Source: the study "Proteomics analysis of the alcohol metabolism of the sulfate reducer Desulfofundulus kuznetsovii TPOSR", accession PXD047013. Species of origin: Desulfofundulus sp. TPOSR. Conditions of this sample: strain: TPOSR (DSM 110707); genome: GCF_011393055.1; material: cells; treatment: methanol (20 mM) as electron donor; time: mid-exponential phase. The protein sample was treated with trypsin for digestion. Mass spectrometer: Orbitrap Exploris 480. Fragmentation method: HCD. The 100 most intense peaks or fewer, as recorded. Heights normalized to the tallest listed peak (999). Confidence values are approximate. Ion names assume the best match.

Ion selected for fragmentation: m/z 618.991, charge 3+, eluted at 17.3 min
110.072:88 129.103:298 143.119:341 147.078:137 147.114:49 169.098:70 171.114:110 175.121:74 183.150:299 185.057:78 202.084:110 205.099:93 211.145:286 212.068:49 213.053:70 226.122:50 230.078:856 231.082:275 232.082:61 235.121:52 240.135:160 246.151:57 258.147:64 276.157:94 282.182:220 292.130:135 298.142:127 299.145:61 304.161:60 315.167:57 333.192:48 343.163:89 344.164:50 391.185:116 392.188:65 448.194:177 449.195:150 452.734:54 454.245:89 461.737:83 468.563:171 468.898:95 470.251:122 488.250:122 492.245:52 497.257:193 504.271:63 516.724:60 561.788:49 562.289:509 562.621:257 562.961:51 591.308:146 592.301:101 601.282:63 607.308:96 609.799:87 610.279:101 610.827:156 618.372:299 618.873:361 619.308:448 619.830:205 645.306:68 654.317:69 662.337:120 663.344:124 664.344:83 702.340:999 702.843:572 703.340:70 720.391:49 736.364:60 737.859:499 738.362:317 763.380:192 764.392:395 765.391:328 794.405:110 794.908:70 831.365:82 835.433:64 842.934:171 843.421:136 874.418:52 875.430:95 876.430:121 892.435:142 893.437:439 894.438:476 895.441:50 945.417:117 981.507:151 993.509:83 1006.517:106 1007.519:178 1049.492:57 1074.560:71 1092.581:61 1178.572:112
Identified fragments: 175.121 is y1 +R | 333.192 is y3 +SA | 470.251 is y4 +H | 607.308 is y5 +H | 304.161 is y5 2+ | 720.391 is y6 +L | 1049.492 is y9 +EEA | 1178.572 is y10 +E | 702.340 is y12 2+ +PQ | 737.859 is y13 2+ +A | 794.405 is y14 2+ +L | 842.934 is y15 2+ +P | 562.289 is y15 3+ | 171.114 is b2 +AV | 645.306 is y11-NH3 2+ | 143.119 is a2 | 282.182 is internal PLA | 110.072 is imm(H) | 562.621 is y15 3+ M+1 | 562.961 is y15 3+ M+2 | 702.843 is y12 2+ M+1 | 703.340 is y12 2+ M+2 | 738.362 is y13 2+ M+1 | 794.908 is y14 2+ M+1
Peptide: AVPLAPQEEEALHHSAR (0.99)
Chemical formula: C80H127N25O26; Intensity explained: 31%; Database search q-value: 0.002